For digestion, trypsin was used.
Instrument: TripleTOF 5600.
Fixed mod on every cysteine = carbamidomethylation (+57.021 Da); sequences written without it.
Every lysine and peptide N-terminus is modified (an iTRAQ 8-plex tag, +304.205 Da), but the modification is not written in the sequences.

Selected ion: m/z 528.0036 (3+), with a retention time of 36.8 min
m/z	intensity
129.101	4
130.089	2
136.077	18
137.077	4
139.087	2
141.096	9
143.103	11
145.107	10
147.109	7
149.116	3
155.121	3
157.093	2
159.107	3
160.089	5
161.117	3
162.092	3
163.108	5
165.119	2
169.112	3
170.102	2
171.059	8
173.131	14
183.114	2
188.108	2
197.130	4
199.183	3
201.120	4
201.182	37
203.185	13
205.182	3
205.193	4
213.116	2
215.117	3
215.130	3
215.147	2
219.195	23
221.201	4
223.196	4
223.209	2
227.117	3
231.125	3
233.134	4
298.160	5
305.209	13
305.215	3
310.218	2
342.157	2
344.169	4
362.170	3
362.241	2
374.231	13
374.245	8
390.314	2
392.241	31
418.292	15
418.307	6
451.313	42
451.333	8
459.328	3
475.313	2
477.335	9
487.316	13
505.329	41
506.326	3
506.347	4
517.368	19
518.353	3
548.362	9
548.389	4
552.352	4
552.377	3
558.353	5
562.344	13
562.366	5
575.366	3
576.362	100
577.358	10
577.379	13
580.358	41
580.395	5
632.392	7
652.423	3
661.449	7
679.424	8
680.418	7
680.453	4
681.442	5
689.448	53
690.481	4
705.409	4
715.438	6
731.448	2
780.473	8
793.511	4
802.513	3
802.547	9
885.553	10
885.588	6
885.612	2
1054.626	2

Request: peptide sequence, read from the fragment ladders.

The neutral mass of the precursor (m/z 528.0036, 3+) is 1580.989 Da.

y ions, from the C-terminus, starting at water plus a proton (19.018):
y1 451.313: +432.295 = K(+304.21)
y2 580.358: +129.045 = E
y3 679.424: +99.066 = V
y4 780.473: +101.049 = T
MH+ minus the last y ion: 801.52 = an unread stretch

b ladder, starting at 1.007 for a proton, read from the N-terminus:
b1 392.241: +391.234 = S with the terminal +304.21
b2 505.329: +113.088 = L/I
b3 576.362: +71.033 = A
b4 689.448: +113.086 = L/I

Across the two ladders, b 689.448 to the complement of y 780.473: 113.08 = L/I

The matched peptide is SLALLTVEK, calculated mass 1580.996 Da. These steps cannot tell L from I.

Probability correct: 0.99
Identified fragments: 576.36 b3+; 689.45 b4+; 451.31 y1+; 580.36 y2+; 505.33 b2+; 392.24 b1+; 562.34 y2-H2O+; 305.21 whole tag; 487.32 b2-H2O+; 548.36 a3+; 477.34 a2+; 780.47 y4+; 679.42 y3+; 661.45 a4+; 558.35 b3-H2O+